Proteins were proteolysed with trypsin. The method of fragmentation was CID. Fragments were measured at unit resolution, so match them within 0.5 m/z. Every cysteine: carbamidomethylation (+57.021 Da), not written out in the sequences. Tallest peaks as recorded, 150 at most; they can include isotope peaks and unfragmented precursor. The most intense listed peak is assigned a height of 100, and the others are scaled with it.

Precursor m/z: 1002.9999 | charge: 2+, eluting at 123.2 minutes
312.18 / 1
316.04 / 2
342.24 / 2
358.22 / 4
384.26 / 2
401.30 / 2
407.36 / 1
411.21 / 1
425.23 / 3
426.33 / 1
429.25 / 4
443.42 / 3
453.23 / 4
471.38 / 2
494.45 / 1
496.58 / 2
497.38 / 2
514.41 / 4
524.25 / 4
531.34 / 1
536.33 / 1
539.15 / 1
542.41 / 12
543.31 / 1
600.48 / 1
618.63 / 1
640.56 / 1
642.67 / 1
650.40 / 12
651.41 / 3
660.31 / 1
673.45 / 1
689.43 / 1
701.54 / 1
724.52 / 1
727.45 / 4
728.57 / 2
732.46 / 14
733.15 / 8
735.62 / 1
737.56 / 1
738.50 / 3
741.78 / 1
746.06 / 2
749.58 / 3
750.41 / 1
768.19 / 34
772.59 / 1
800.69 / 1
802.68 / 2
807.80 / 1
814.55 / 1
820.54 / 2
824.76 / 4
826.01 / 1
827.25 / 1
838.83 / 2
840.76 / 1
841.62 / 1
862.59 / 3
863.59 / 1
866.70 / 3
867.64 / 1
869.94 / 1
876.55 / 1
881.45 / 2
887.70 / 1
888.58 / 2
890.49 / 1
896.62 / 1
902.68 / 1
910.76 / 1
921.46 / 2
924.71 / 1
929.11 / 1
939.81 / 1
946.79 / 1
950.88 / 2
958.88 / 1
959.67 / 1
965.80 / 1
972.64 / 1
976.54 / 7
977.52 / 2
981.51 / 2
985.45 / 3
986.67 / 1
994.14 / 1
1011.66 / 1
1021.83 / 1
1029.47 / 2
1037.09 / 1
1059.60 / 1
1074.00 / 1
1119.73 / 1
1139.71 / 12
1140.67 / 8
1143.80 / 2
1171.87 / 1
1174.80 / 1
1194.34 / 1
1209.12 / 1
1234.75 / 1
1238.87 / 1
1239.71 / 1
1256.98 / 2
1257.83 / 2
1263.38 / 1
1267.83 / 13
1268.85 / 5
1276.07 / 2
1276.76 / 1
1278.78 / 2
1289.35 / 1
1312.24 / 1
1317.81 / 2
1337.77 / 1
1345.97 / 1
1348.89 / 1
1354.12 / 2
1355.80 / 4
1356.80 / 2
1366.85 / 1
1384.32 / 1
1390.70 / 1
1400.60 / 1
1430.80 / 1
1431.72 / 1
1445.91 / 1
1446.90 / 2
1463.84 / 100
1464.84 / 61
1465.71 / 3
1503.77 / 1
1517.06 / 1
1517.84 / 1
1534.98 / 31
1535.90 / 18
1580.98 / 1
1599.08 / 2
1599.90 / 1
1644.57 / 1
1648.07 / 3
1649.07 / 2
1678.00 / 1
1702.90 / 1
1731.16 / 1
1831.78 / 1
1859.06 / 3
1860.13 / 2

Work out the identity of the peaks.
358.22 -> b3, 443.42 -> a4, 453.23 -> b4-H2O, 514.41 -> a5, 524.25 -> b5-H2O, 542.41 -> b5, 543.31 -> b5 13C, 650.40 -> y5, 651.41 -> y5 13C, 732.46 -> y6-NH3 or y12(2+), 738.50 -> b7, 749.58 -> y6, 750.41 -> y6 13C, 768.19 -> y13(2+), 824.76 -> y14(2+), 862.59 -> y7, 863.59 -> y7 13C, 866.70 -> b8, 867.64 -> b8 13C, 976.54 -> y8, 977.52 -> y8 13C, 1139.71 -> y9, 1140.67 -> y9 13C, 1267.83 -> y10, 1268.85 -> y10 13C, 1355.80 -> b12, 1356.80 -> b12 13C, 1463.84 -> y12, 1464.84 -> y12 13C, 1534.98 -> y13, 1535.90 -> y13 13C, 1599.08 -> b14, 1599.90 -> b14 13C, 1648.07 -> y14, 1649.07 -> y14 13C

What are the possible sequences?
{"EDLIAPVQYNLVNEMEK": 0.99}

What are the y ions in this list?
y5, y6, y7, y8, y9, y10, y12, y13 and y14.

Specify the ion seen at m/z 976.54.
The peak at m/z 976.54 is y8: the last 8 residues (NLVNEMEK), charge 1+.

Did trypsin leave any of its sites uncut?
None were missed.